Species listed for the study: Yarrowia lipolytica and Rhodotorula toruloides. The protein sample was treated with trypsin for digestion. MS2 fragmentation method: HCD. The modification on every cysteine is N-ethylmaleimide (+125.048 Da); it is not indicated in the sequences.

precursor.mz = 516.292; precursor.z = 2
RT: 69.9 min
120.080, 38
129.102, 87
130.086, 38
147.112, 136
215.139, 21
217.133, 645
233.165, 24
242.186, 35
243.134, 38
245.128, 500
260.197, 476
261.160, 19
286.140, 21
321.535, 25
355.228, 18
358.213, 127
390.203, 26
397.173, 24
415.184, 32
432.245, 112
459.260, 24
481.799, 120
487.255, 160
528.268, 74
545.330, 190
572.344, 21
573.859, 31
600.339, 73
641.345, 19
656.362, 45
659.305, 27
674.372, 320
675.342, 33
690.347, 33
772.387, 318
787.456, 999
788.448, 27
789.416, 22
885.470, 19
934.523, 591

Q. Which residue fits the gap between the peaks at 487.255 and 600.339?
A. The peaks are 113.084 apart, matching leucine or isoleucine (L/I) with residue mass 113.084.

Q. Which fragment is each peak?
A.
147.112	y1
260.197	y2
432.245	y4
545.330	y5
674.372	y6
787.456	y7
934.523	y8
245.128	b2
358.213	b3
487.255	b4
600.339	b5
772.387	b7
885.470	b8
129.102	y1-H2O
130.086	y1-NH3
242.186	y2-H2O
656.362	y6-H2O
217.133	a2
459.260	a4
572.344	a5
215.139	int. LE-CO
233.165	int. FL-CO
243.134	int. LE
261.160	int. FL
286.140	int. IGD
390.203	int. FLE
415.184	int. EIGD
120.080	imm(F)

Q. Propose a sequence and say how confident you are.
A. PFLEIGDIK
Estimated confidence: 99%
Also possible: none

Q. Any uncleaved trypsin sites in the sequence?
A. Zero missed sites.